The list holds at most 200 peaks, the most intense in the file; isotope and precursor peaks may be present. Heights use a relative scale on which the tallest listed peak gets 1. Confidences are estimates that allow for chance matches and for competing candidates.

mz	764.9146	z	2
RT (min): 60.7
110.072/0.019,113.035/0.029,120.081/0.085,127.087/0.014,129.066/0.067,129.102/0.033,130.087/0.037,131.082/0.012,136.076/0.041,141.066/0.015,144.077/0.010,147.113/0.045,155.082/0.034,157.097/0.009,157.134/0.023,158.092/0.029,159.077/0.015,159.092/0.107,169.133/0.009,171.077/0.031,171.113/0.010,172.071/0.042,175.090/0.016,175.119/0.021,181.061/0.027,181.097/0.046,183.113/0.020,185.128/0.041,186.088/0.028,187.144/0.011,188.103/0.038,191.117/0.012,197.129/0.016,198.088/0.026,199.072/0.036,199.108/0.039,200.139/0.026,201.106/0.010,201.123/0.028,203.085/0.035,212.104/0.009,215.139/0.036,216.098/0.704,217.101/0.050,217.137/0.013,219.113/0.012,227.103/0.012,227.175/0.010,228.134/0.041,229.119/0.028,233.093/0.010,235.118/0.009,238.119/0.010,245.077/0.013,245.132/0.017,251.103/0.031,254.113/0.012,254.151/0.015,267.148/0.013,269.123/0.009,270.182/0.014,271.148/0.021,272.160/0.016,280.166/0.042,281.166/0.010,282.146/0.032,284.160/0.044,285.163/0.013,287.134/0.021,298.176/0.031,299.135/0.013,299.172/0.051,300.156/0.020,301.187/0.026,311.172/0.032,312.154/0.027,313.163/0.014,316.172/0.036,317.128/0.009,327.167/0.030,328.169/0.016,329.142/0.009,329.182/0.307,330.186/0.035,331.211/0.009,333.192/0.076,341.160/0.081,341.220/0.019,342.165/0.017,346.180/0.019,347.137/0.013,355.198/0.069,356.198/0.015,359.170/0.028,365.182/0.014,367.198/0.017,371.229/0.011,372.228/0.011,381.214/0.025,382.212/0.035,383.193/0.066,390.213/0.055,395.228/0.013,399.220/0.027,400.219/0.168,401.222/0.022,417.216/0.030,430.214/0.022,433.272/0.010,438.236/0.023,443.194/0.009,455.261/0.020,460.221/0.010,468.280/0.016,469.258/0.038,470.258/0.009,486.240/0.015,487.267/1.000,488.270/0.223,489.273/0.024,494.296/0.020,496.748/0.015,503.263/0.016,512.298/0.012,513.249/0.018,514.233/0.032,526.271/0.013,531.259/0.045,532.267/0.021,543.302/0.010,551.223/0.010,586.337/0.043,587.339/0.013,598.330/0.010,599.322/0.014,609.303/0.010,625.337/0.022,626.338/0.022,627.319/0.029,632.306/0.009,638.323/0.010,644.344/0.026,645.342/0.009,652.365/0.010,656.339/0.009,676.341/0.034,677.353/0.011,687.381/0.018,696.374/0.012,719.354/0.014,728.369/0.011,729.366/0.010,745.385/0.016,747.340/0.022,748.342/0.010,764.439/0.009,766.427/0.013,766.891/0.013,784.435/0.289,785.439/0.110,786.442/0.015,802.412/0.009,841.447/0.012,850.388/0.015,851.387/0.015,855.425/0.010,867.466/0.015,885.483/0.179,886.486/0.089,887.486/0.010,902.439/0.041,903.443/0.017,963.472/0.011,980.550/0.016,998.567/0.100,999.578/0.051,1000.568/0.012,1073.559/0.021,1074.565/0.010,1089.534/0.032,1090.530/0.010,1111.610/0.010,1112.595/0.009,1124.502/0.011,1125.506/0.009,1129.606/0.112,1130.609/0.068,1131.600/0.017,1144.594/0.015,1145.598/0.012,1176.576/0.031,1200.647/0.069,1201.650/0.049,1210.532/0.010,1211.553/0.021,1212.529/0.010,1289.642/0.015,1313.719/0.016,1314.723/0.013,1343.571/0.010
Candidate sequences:
1. TNLAMLTPTVPGWK: confident
Mods: none
Formula: C70H113N17O19S
Monoisotopic mass: 1527.8119 Da
Mass error: +1.8 ppm
Bonds covered: 12 of 13
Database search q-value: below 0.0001
Order taken from the database: T1-N2
Ions assigned:
- 127.087: PG-CO internal
- 129.102: y1-H2O
- 130.087: y1-NH3
- 147.113: y1
- 155.082: PG internal
- 157.134: LA-CO internal
- 159.092: immonium W
- 169.133: VP-CO internal
- 171.113: TP-CO internal
- 175.090: AM-CO internal
- 181.097: TP-H2O internal
- 183.113: TV-H2O internal
- 185.128: LA internal
- 187.144: LT-CO internal
- 188.103: a2
- 197.129: VP internal
- 198.088: b2-H2O
- 199.072: b2-NH3
- 199.108: TP internal
- 200.139: NL-CO internal
- 201.123: TV internal
- 203.085: AM internal
- 215.139: LT internal
- 216.098: b2
- 217.101: b2 iso1
- 217.137: ML-CO internal
- 228.134: NL internal
- 245.132: ML internal
- 254.151: VPG internal
- 280.166: PTV-H2O internal
- 281.166: PTV-H2O internal iso1
- 282.146: TPT-H2O internal
- 298.176: PTV internal
- 299.172: NLA internal
- 300.156: TPT internal
- 301.187: a3
- 311.172: b3-H2O
- 312.154: b3-NH3
- 328.169: MLT-H2O internal
- 329.182: b3
- 330.186: b3 iso1
- 333.192: y2
- 341.160: PGW internal
- 342.165: PGW internal iso1
- 346.180: MLT internal
- 355.198: TVPG internal
- 356.198: TVPG internal iso1
- 382.212: b4-H2O
- 383.193: b4-NH3
- 390.213: y3
- 395.228: PTVP internal
- 400.219: b4
- 401.222: b4 iso1
- 417.216: AMLT internal
- 430.214: NLAM internal
- 469.258: y4-H2O
- 470.258: y4-H2O iso1
- 487.267: y4
- 488.270: y4 iso1
- 489.273: y4 iso2
- 503.263: a5
- 513.249: b5-H2O
- 514.233: b5-NH3
- 531.259: b5
- 532.267: b5 iso1
- 586.337: y5
- 587.339: y5 iso1
- 626.338: b6-H2O
- 627.319: b6-NH3
- 644.344: b6
- 645.342: b6 iso1
- 687.381: y6
- 728.369: b7-NH3
- 729.366: b7-NH3 iso1
- 745.385: b7
- 784.435: y7
- 785.439: y7 iso1
- 786.442: y7 iso2
- 867.466: y8-H2O
- 885.483: y8
- 886.486: y8 iso1
- 887.486: y8 iso2
- 980.550: y9-H2O
- 998.567: y9
- 999.578: y9 iso1
- 1129.606: y10
- 1130.609: y10 iso1
- 1200.647: y11
- 1201.650: y11 iso1
- 1313.719: y12
- 1314.723: y12 iso1

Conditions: Proteins were digested with trypsin. Fragmentation | HCD.